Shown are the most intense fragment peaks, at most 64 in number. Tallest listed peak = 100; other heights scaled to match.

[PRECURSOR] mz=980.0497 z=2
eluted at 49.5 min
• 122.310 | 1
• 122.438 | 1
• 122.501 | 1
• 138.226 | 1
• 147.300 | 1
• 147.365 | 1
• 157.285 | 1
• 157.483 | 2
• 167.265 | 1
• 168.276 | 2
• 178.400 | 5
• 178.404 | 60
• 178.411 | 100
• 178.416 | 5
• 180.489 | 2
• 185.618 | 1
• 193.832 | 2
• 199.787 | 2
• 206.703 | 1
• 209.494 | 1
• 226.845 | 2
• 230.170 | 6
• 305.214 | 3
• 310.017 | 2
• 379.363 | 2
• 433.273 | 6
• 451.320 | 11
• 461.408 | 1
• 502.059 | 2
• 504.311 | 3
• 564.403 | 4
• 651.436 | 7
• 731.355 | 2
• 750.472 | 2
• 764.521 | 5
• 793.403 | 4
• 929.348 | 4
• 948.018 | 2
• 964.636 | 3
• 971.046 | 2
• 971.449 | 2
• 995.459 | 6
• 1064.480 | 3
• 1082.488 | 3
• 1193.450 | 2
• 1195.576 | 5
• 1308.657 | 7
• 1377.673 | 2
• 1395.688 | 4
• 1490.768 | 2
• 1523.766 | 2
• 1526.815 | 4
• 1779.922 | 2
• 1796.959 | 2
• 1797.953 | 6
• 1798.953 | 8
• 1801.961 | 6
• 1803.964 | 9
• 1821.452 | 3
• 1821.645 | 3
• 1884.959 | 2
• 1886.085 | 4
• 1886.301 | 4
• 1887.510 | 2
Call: [+304.2071]-QASSDSDSILSLK[+304.2071] - almost certain
Theoretical neutral mass: 1958.0817 Da | Error: +1.6 ppm | Cleavages seen: 9 of 12 | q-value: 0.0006 | Protein's organism: Homo sapiens
Ion assignments:
ion	m/z
y1	451.32
y2	564.40
y3	651.44
y4	764.52
y6	964.64
y12	1526.82
b1	433.27
b2	504.31
b5	793.40
b7	995.46
b8	1082.49
b9	1195.58
b10	1308.66
b11	1395.69
b8-18	1064.48
b11-18	1377.67
b12-18	1490.77
p-18^2+	971.05
intact tag	305.21

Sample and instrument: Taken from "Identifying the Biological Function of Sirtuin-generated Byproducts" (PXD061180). Sample origin: Homo sapiens. The sample: strain: HCT116; material: cell lysate; extract: soluble fraction after 48-58 °C heat gradient; multiplexed treatments: water control, O-acetyl-ADP-ribose, ADP-ribose, nicotinamide, NAD, AMP (1 mM each). Digestion of the proteins employed trypsin. The fragmentation method was HCD, and the measurements were made on Orbitrap Fusion Lumos.